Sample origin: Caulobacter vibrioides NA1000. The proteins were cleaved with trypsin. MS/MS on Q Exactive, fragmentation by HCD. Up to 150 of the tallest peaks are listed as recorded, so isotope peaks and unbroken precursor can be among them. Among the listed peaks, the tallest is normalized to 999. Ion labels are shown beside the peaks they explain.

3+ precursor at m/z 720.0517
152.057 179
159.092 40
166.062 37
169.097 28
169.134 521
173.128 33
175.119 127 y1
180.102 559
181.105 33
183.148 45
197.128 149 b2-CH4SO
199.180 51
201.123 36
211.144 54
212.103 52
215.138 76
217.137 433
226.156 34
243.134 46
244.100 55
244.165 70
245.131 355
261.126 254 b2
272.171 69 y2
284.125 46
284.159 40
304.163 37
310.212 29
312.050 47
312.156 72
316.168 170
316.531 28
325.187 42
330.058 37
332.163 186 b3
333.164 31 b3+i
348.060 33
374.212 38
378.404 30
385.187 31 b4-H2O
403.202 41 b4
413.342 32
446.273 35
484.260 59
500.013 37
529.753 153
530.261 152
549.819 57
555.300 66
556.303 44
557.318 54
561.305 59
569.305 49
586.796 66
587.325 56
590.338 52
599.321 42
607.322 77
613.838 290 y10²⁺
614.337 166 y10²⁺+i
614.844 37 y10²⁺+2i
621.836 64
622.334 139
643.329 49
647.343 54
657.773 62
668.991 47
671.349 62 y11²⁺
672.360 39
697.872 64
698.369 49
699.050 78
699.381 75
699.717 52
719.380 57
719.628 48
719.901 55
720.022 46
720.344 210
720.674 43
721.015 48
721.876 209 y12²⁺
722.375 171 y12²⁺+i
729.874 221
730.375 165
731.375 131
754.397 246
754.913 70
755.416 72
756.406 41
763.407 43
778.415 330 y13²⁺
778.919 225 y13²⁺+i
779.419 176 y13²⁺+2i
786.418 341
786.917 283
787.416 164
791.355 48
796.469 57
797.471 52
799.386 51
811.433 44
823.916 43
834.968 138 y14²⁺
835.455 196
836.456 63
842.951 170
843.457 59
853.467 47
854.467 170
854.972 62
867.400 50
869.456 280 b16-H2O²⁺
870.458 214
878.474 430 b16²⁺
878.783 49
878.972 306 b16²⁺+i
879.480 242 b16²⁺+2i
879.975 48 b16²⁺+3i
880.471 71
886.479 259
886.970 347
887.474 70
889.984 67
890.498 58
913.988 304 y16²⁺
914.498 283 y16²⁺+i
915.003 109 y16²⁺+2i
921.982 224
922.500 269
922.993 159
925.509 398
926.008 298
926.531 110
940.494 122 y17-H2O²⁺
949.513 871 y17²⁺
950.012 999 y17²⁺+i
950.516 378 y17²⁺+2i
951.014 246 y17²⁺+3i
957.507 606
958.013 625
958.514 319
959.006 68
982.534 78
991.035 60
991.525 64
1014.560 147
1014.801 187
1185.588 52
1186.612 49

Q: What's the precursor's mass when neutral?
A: 2157.133 Da. Working: subtract the proton mass 1.00728 from the m/z, then multiply by 3.

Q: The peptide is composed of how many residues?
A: A total of 19 residues.

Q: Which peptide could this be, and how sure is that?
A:
- LM(+15.99)AASLLTDEPLRLTNMPR, 95%
- LMAASLLTDEPLRLTNM(+15.99)PR, 5%

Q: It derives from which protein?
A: UDP-N-acetylglucosamine 1-carboxyvinyltransferase (murA, B8GZB1), residues 28 to 46.

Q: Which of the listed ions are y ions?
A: y1, y2, y10, y11, y12, y13, y14, y16 and y17.

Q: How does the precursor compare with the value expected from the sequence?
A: The theoretical value, m/z 720.0501, yields a relative error of +2.2 ppm.